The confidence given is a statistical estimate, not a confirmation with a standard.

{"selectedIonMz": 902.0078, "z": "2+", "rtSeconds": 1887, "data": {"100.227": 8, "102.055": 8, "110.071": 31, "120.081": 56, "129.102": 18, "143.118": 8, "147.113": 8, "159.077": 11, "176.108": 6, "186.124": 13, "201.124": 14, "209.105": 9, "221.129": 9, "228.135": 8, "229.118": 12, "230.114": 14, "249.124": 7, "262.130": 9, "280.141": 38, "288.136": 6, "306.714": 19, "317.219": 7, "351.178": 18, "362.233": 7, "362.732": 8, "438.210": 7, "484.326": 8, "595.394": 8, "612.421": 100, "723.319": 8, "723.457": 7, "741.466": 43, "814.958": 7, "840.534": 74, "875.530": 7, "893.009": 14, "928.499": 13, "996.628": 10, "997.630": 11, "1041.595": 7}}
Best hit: MIDRILADLSKTEGIK
Confidence in the match: 0.90
Mods: none
Molecular formula: C78H139N21O25S
Monoisotopic mass: 1801.9972 Da
Precursor error: +2.1 ppm
Explained intensity: 12%
Bond coverage: 4 of 15
Protein match: Roadblock/LAMTOR2 domain-containing protein (MMP1714, Q6LWJ5)
Residues: 1-16
Protein's organism: Methanococcus maripaludis
Neutral mass: 1802.001 Da
Stretches of unproven order: M1-D8, S10-E13, G14-I15
Matched peaks:
ion	m/z
y1	147.113
y3	317.219
y8	875.530
b8	928.499
b9	1041.595
y1-H2O	129.102
prec-H2O++	893.009
immonium E	102.055

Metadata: The study covers Nitratidesulfovibrio vulgaris str. Hildenborough and Methanococcus maripaludis S2. Sample conditions: treatment: monoculture; material: whole cells; medium: CCMA medium, anaerobic, 37 °C; time: stationary phase. Proteolytic enzyme: trypsin. Tandem mass spectra were obtained on Orbitrap Exploris 480 by means of HCD fragmentation.